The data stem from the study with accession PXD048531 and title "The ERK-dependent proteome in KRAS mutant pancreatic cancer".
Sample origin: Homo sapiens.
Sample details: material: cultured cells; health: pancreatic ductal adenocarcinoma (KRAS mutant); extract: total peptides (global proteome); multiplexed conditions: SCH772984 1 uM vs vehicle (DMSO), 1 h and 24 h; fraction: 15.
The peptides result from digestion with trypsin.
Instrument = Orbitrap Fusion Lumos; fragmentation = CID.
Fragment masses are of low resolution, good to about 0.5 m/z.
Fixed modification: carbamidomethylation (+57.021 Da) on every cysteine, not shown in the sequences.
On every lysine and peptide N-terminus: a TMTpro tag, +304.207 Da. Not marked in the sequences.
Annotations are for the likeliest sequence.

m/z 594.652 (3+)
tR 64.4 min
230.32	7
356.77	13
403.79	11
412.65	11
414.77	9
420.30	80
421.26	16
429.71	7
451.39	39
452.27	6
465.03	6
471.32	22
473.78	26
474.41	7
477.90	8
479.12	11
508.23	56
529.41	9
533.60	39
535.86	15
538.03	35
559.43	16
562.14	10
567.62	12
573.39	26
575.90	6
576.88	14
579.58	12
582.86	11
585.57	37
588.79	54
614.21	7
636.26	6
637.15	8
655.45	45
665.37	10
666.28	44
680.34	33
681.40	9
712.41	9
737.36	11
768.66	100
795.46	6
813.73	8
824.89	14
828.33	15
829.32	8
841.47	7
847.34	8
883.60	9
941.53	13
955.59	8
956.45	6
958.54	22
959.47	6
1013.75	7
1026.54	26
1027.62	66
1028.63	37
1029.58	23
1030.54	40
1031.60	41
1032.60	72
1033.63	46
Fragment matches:
- 451.39: y1+ +K
- 712.41: y3+ +NM[Oxidation]
- 356.77: y3++
- 841.47: y4+ +E
- 477.90: y5++ +L
- 559.43: y6++ +Y
- 665.37: b3+ +MTQ
- 828.33: b4+ +Y
- 414.77: b4++
- 941.53: b5+ +L
- 471.32: b5++
- 535.86: b6++ +E
- 666.28: b8++ +NM[Oxidation]
- 588.79: parent-H2O+++
- 452.27: y1+ isotope
- 829.32: b4+ isotope
Ranking:
- MTQYLENM[Oxidation]K, probability 90%
Elemental formula: C65[13C]14H130N14[15N]4O23S2
Calculated monoisotopic mass: 1780.9349 Da
Backbone bonds with an ion: 5 of 8
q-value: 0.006
Protein match: NADH-cytochrome b5 reductase 2 (CYB5R2, Q6BCY4)
Residues: 102-110
Precursor neutral mass: 1780.934 Da
Order not shown by the fragments: M1-Q3, N7-M8